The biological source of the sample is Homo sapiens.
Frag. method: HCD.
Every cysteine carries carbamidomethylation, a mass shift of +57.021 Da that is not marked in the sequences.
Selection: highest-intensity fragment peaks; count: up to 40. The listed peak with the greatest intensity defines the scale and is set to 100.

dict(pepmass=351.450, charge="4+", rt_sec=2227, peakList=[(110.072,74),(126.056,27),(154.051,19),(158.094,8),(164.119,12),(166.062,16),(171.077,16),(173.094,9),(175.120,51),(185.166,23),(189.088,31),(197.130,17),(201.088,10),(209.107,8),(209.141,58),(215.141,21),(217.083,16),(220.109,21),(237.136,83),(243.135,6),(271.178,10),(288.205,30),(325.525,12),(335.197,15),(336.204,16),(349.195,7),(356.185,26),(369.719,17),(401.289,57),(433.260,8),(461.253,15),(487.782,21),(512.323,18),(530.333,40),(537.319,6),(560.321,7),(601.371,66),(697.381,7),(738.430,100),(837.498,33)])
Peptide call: SELVHVHAELLR, probability 90%
Monoisotopic mass: 1401.7728 Da
From protein: Huntingtin-interacting protein 1-related protein (HIP1R, O75146)
Position in protein: 455-466
Precursor neutral mass: 1401.771 Da
Peaks accounted for: y(6) 738.430; int(VH) 237.136; imm(H) 110.072; y(5) 601.371; int(VH-28) 209.141; y(3) 401.289; y(1) 175.120; y(4) 530.333; y(7) 837.498; a(2) 189.088; y(2) 288.205; int(EL-28) 215.141; y(8)^2 487.782; y(4)-18 512.323; y(6)^2 369.719; int(VHV) 336.204; b(2) 217.083; y(8)^3 325.525; y(2)-17 271.178; int(AE) 201.088; int(AE-28) 173.094; y(1)-17 158.094; int(EL) 243.135; y(9)^2 537.319